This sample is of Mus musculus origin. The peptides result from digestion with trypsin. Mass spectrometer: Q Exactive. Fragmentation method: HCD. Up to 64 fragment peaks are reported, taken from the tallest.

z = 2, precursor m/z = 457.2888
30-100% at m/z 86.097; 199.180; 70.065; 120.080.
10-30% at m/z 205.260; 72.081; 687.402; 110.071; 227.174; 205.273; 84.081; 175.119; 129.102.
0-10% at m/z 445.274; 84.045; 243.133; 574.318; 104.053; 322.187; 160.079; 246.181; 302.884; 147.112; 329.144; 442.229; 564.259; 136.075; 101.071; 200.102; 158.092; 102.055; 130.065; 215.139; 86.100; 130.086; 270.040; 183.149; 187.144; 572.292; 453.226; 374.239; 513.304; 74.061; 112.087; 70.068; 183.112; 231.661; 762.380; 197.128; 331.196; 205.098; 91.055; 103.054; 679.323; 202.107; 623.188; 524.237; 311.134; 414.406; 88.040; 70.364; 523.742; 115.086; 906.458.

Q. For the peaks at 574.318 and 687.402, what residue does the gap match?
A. The residue mass of leucine or isoleucine (L/I) is 113.084, which matches the gap of 113.084.

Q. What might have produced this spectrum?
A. LLLEAQVK [0.99]

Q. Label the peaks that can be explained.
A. 72.081 imm(V) | 84.045 imm(E-H2O) | 84.081 imm(K-NH3) | 86.097 imm(L/I) | 101.071 imm(Q) | 102.055 imm(E) | 129.102 y1-H2O | 130.086 y1-NH3 | 147.112 y1 | 199.180 a2 | 200.102 int(AQ) | 215.139 int(LE-CO) | 227.174 b2 | 243.133 int(LE) | 246.181 y2 | 311.134 int(EAQ-H2O) | 329.144 int(EAQ) | 374.239 y3 | 442.229 int(LEAQ) | 445.274 y4 | 574.318 y5 | 687.402 y6

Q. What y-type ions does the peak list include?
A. y1, y2, y3, y4, y5 and y6.